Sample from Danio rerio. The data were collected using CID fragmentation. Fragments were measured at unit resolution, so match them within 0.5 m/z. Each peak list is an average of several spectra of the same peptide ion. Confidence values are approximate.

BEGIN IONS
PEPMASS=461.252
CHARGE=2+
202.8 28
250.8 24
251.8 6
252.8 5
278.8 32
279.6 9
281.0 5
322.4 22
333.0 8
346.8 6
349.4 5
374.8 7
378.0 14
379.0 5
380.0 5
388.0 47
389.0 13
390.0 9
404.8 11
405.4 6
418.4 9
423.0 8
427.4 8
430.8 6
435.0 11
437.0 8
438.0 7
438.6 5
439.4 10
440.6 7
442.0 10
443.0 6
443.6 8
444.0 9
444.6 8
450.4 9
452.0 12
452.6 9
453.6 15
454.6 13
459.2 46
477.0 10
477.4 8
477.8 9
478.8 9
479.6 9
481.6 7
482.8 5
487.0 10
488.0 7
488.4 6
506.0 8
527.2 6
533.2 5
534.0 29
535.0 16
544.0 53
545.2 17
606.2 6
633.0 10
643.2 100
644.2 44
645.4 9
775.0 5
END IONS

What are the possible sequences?
FMVGVVNR
ID confidence: 95%

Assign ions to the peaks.
250.8 (a(2)+), 278.8 (b(2)+), 378.0 (b(3)+), 388.0 (y(3)+), 389.0 (y(3)+ 13C), 435.0 (b(4)+), 452.0 (prec-H2O++), 487.0 (y(4)+), 534.0 (b(5)+), 544.0 (y(5)+), 633.0 (b(6)+), 643.2 (y(6)+), 644.2 (y(6)+ 13C)

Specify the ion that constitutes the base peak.
m/z: 643.2 | Ion: y(6)+ | Description: the last 6 residues (VGVVNR), charge 1+